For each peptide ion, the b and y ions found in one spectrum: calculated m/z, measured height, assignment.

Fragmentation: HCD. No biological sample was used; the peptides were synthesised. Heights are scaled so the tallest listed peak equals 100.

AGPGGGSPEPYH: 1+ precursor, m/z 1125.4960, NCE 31
156.077	41	y1
319.140	9	y2
340.162	3	b5
397.183	4	b6
416.193	100	y3
484.215	15	b7
545.235	5	y4
581.268	4	b8
642.288	83	y5
710.310	35	b9
729.320	14	y6
786.342	7	y7
807.363	2	b10
843.363	10	y8
900.385	8	y9
970.427	19	b11
997.437	34	y10
1054.459	10	y11

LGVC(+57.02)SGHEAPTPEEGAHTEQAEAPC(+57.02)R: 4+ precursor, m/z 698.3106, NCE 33
171.113	21	b2
175.119	18	y1
420.687	13	b8^2
432.202	28	y3
456.206	19	b9^2
503.239	25	y4
531.238	5	y9^2
555.256	12	b11^2
561.246	21	y15^3
599.767	20	y10^2
632.282	15	y5
635.286	8	y11^2
663.796	14	y12^2
703.319	22	y6
728.318	22	y13^2
792.839	14	y14^2
831.378	18	y7
840.367	9	b8
841.020	15	y23^3
841.365	100	y15^2
865.384	8	b17^2
891.889	16	y16^2
893.050	20	y25^3
911.404	24	b9
940.416	19	y17^2
960.420	21	y8
975.934	9	y18^2
1061.468	23	y9
1198.527	9	y10

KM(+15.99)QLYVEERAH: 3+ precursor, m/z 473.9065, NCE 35
156.077	100	y1
227.114	3	y2
256.632	3	y4^2
259.144	1	b4^2
276.138	2	b2
321.154	2	y5^2
370.688	4	y6^2
383.215	5	y3
404.196	5	b3
512.258	12	y4
517.280	11	b4
572.791	1	y9^2
597.303	4	b9^2
641.300	29	y5
680.344	5	b5
740.369	15	y6
779.412	1	b6
903.432	5	y7
1016.516	2	y8

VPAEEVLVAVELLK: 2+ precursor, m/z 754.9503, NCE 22
147.113	8	y1
197.128	13	b2
260.197	6	y2
268.166	7	b3
373.281	5	y3
397.208	14	b4
502.324	10	y4
526.251	18	b5
601.392	11	y5
625.319	21	b6
656.890	1	y12^2
672.429	22	y6
705.416	100	y13^2
738.403	19	b7
771.497	25	y7
837.472	14	b8
884.582	26	y8
908.509	9	b9
983.650	16	y9
1007.577	6	b10
1112.693	14	y10
1136.620	6	b11
1241.735	8	y11
1249.704	3	b12
1312.772	16	y12
1362.788	2	b13
1409.825	1	y13

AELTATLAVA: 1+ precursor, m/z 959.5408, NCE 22
201.087	1	b2
314.171	2	b3
373.245	1	y4
415.219	3	b4
474.292	5	y5
486.256	8	b5
545.329	2	y6
587.304	19	b6
646.377	2	y7
700.388	43	b7
759.461	1	y8
771.425	97	b8
870.493	100	b9

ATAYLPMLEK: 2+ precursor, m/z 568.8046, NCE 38
147.113	32	y1
173.092	25	b2
244.129	8	b3
276.155	10	y2
389.239	22	y3
520.277	7	b5
520.280	7	y4
617.329	100	b6
617.333	100	y5
730.417	19	y6
893.480	16	y7
964.517	12	y8